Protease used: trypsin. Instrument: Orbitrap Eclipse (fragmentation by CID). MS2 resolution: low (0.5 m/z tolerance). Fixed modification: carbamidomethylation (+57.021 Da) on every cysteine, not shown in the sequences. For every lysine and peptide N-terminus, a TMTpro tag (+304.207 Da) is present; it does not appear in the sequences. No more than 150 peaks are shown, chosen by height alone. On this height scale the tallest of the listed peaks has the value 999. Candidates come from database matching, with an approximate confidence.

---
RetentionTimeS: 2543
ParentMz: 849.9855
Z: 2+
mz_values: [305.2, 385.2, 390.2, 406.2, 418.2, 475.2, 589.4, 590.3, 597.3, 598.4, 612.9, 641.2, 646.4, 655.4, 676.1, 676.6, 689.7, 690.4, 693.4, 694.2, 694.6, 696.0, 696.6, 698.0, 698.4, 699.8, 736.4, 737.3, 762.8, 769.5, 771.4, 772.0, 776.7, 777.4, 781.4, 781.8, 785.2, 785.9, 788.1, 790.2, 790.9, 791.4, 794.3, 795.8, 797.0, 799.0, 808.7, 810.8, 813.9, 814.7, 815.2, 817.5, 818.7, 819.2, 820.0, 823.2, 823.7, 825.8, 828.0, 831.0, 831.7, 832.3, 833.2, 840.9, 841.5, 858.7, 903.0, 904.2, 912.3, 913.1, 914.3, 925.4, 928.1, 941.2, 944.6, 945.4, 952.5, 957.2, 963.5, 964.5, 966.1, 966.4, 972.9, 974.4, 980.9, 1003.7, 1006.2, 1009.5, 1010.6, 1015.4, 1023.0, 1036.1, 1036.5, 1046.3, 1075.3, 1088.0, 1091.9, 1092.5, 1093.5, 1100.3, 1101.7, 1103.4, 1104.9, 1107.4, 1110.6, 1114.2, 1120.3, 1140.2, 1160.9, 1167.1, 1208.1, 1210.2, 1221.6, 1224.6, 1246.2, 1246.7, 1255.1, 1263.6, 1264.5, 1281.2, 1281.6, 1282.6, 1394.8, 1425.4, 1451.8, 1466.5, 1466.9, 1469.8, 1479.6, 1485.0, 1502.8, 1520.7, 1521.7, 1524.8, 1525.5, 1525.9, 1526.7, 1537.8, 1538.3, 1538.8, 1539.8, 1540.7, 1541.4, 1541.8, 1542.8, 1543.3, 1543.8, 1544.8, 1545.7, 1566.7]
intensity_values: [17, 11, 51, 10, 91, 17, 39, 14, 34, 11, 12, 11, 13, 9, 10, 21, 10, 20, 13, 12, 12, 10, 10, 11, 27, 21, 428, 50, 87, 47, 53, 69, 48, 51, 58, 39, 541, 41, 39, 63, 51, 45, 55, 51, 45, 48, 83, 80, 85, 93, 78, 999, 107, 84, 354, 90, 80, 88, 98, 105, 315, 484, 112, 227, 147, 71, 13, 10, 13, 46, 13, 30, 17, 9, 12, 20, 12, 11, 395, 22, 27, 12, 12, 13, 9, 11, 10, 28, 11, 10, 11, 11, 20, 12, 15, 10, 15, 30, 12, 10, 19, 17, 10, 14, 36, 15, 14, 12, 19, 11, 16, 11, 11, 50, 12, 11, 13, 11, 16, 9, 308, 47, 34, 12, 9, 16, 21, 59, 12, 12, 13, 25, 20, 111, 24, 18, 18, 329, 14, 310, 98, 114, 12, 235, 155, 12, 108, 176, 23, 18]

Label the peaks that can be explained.
418.2 is b1+; 589.4 is b3+; 590.3 is b3+ iso1; 690.4 is b4+; 736.4 is y3+; 737.3 is y3+ iso1; 762.8 is b9++; 840.9 is precursor-H2O++; 945.4 is b7-H2O+; 963.5 is b7+; 964.5 is b7+ iso1; 1009.5 is y6+; 1010.6 is y6+ iso1; 1092.5 is y7-H2O+; 1093.5 is y7-H2O+ iso1; 1110.6 is y7+; 1224.6 is y8+; 1281.6 is y9+; 1282.6 is y9+ iso1; 1524.8 is b9+

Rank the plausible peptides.
IGNTGTDKER (0.99)

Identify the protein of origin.
Putative secreted tripeptidylaminopeptidase (KY5_0355c, A0A291Q1H4), residues 93 to 102.

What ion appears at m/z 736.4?
That's y3+ at m/z 736.4, in other words the last 3 residues (KER), charge 1+.